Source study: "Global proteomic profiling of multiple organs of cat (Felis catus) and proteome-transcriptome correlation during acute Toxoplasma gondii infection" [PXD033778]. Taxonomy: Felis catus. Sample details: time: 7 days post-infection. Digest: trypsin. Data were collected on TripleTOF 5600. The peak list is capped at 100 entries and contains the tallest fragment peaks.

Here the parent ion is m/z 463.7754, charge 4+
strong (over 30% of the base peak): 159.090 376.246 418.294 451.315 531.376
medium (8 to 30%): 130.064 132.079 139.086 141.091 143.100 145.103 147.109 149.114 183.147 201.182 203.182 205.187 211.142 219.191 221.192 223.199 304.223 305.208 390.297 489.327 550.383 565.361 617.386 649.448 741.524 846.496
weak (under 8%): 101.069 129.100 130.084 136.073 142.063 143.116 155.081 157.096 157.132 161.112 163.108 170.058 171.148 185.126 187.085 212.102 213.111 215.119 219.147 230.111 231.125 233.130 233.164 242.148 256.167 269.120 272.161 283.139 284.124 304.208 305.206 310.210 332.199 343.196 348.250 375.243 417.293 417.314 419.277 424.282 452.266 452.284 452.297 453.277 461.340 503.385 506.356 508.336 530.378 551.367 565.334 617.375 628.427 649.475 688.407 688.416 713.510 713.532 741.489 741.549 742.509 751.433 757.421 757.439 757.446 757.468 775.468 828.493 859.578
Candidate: [iTRAQ8plex]-ALQASALAAWGGK[iTRAQ8plex]
Match probability: 99%
Modifications: an iTRAQ 8-plex tag on the N-terminus and an iTRAQ 8-plex tag on K13; Elemental formula: C70[13C]14H138N22[15N]2O22; Backbone bonds with an ion: 10 of 12; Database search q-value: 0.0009; Taxon: Felis catus
Identified fragments: 451.315 y1, 376.246 b1, 159.090 W immonium, 305.208 intact tag, 489.327 b2, 565.361 y3, 617.386 b3, 846.496 b6, 508.336 y2, 461.340 a2, 212.102 internal ASA-18, 348.250 a1, 757.446 b5-18, 775.468 b5, 751.433 y4, 828.493 b6-18, 101.069 Q immonium, 343.196 internal ASAL, 230.111 internal ASA, 688.416 b4